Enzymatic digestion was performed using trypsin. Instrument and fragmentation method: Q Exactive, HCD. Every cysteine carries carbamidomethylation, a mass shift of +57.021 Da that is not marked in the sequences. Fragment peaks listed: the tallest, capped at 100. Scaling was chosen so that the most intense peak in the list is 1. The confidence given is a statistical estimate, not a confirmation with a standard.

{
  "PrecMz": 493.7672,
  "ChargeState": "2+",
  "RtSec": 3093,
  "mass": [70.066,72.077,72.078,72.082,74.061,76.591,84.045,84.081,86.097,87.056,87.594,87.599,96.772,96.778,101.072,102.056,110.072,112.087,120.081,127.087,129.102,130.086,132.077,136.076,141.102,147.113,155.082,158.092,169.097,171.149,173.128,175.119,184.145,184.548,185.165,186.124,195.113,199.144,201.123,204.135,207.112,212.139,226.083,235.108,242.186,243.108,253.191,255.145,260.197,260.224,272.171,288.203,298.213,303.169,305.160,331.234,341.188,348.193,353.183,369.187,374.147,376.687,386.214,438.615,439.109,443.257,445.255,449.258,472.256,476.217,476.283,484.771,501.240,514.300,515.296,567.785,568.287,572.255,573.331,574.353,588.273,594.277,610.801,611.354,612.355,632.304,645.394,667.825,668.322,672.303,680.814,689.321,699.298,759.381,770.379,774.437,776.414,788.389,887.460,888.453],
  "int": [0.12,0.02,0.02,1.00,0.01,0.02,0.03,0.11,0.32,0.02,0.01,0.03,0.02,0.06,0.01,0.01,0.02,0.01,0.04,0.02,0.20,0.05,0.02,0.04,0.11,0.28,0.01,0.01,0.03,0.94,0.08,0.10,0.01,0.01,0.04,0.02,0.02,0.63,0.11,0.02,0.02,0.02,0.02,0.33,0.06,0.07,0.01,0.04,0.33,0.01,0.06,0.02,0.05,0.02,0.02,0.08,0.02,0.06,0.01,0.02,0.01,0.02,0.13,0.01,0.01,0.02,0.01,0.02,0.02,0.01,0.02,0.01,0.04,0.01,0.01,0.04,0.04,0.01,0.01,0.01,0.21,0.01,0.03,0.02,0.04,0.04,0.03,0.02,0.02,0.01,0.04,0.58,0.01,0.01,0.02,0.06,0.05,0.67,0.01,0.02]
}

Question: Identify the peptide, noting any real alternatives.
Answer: VVVTSDNPR [0.99]

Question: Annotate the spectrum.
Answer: 72.082 = imm V; 171.149 = a2; 788.389 = y7; 199.144 = b2; 689.321 = y6; 588.273 = y5; 386.214 = y3; 70.066 = imm P; 201.123 = int VT; 175.119 = y1; 173.128 = int VT-CO; 272.171 = y2; 298.213 = b3; 255.145 = y2-NH3; 501.240 = y4; 87.056 = imm N; 369.187 = y3-NH3; 770.379 = y7-H2O; 74.061 = imm T; 158.092 = y1-NH3; 887.460 = y8; 112.087 = imm R-NH3

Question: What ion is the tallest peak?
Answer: Peak m/z 72.082 -> imm V: the immonium ion of valine.

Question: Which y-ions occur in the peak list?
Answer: y1, y2, y3, y4, y5, y6, y7 and y8.

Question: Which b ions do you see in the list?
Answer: b2 and b3.

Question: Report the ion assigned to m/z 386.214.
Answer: m/z 386.214 represents y3, namely the last 3 residues (NPR), charge 1+.